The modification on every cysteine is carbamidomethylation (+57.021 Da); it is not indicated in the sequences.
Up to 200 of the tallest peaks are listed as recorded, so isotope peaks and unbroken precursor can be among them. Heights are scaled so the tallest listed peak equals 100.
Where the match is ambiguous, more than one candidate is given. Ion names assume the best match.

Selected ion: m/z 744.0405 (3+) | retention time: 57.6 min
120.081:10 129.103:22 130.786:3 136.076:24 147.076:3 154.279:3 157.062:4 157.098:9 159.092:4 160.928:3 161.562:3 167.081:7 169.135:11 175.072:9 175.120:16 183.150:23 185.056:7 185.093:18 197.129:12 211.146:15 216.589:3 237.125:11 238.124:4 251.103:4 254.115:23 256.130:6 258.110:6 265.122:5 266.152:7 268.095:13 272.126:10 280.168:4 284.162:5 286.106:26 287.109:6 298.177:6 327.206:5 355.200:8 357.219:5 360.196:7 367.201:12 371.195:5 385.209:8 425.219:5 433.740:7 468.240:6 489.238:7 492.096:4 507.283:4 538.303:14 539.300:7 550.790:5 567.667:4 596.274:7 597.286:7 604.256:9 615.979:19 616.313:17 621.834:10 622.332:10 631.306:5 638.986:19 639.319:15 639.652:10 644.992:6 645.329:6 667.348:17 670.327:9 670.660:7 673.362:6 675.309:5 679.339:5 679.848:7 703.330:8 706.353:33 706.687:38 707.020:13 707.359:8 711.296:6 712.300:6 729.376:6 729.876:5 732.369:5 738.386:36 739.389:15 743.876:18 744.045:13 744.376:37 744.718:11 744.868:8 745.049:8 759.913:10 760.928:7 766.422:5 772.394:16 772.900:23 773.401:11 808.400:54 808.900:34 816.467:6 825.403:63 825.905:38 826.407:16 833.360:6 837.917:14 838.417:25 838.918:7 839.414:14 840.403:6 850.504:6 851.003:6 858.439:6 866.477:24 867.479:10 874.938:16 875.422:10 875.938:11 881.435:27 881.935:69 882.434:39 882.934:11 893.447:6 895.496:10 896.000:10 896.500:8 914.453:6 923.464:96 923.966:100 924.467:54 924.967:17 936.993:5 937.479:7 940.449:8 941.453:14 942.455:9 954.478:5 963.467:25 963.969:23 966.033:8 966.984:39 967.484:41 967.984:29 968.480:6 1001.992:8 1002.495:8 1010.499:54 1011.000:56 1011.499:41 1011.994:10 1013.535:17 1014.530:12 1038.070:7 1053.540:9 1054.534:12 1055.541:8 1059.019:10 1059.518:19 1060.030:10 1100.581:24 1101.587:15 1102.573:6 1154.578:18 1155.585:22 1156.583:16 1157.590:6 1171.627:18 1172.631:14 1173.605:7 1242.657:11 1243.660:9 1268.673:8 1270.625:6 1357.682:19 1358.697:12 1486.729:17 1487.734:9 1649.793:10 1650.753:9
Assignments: 120.081: imm F; 136.076: imm Y; 147.076: int(SS-CO); 157.062: int(SS-H2O); 157.098: int(PS-CO); 167.081: int(PS-H2O); 169.135: int(PV-CO); 175.072: int(SS); 175.120: y1; 183.150: a2; 185.093: int(PS); 197.129: int(PV); 211.146: b2; 251.103: int(SY); 254.115: int(PSS-H2O); 258.110: int(DAA); 266.152: int(SPV-H2O); 272.126: int(PSS); 280.168: b3-H2O; 284.162: int(SPV); 298.177: b3; 357.219: a4; 360.196: int(PVY); 367.201: b4-H2O; 371.195: int(SSPV); 385.209: b4; 425.219: y3; 433.740: y7^2; 489.238: int(PVYE); 507.283: y8^2; 538.303: y4; 550.790: y9^2; 621.834: y11^2; 622.332: y11^2 M+1; 644.992: y17^3; 645.329: y17^3 M+1; 667.348: y5; 675.309: int(PVYEDA); 679.339: y12^2; 706.353: y19^3; 706.687: y19^3 M+1; 707.020: y19^3 M+2; 707.359: y19^3 M+3; 738.386: y6; 739.389: y6 M+1; 744.045: precursor^3; 825.403: y14^2; 825.905: y14^2 M+1; 826.407: y14^2 M+2; 837.917: b16-H2O^2; 838.417: b16-NH3^2; 838.918: b16-NH3^2 M+1; 839.414: b16-NH3^2 M+2; 866.477: y7; 867.479: y7 M+1; 874.938: y15^2; 914.453: y16-H2O^2; 923.464: y16^2; 923.966: y16^2 M+1; 924.467: y16^2 M+2; 924.967: y16^2 M+3; 966.984: y17^2; 967.484: y17^2 M+1; 967.984: y17^2 M+2; 968.480: y17^2 M+3; 1001.992: y18-NH3^2; 1002.495: y18-NH3^2 M+1; 1010.499: y18^2; 1011.000: y18^2 M+1; 1011.499: y18^2 M+2; 1011.994: y18^2 M+3; 1013.535: y8; 1014.530: y8 M+1; 1059.019: y19^2; 1059.518: b10; 1100.581: y9; 1101.587: y9 M+1; 1154.578: y10-NH3; 1155.585: y10-NH3 M+1; 1156.583: y10-NH3 M+2; 1157.590: y10-NH3 M+3; 1171.627: y10; 1172.631: y10 M+1; 1242.657: y11; 1243.660: y11 M+1; 1357.682: y12; 1486.729: y13; 1487.734: y13 M+1; 1649.793: y14
Sequence: LPSSPVYEDAASFKAELSYR (very strong, 99%)
Modifications: none; Calculated mass: 2229.0954 Da; Mass error: +1.9 ppm; Intensity explained: 61%; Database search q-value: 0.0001; Protein: Src substrate cortactin (CTTN, Q14247); Position in protein: 415-434; Species: Homo sapiens; Measured neutral mass: 2229.100 Da; Residues the ladder does not order: S18-Y19

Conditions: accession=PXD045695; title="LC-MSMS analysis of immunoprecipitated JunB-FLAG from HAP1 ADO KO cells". Organism(s): Homo sapiens. Sample details: strain: HAP1; material: cells; genotype: ADO knockout, transfected with JUNB-FLAG plasmid; health: chronic myelogenous leukemia derived cell line; treatment: non-targeting control siRNA; dose: 25 nM siRNA; medium: IMDM; extract: JUNB-FLAG immunoprecipitation (Flag-Trap), Arg-C digest. MS2 spectra: HCD, acquired on Orbitrap Eclipse.